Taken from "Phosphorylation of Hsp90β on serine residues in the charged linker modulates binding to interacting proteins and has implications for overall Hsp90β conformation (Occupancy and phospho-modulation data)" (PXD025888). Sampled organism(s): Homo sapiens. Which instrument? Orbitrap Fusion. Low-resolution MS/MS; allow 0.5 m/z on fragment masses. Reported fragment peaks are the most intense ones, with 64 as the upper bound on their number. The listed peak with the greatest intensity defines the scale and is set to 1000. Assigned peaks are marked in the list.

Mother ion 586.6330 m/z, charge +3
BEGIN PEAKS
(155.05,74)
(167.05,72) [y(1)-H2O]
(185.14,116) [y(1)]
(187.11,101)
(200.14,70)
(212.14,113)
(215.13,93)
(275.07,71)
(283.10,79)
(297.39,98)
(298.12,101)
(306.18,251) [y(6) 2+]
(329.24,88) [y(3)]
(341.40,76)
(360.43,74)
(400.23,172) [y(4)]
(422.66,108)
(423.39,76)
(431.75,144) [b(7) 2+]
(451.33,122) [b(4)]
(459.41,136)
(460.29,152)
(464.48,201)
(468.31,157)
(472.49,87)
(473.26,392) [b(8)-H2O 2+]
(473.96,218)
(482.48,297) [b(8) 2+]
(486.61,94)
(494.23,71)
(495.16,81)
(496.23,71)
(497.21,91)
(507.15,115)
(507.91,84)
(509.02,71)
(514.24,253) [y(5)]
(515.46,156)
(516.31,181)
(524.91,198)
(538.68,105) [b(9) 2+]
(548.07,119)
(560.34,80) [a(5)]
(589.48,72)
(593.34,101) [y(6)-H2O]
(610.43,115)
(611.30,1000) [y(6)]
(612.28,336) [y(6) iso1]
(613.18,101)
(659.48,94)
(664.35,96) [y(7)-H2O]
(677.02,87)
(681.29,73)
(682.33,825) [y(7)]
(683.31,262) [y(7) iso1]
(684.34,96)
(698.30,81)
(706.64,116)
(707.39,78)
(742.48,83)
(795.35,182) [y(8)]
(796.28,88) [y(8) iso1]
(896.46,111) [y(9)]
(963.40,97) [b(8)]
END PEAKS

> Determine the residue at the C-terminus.
Arginine, i.e. R.

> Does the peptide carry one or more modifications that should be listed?
Yes, as follows: a heavy SILAC label on K1, carbamidomethylation on C6 and a heavy SILAC label on R16.

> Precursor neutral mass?
That works out to 1756.877 Da: (m/z − 1.00728) × 3.

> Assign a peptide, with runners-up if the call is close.
K[Label:13C(6)15N(2)]SNIHC[Carbamidomethyl]NTIAPNAGSR[Label:13C(6)15N(4)] 99%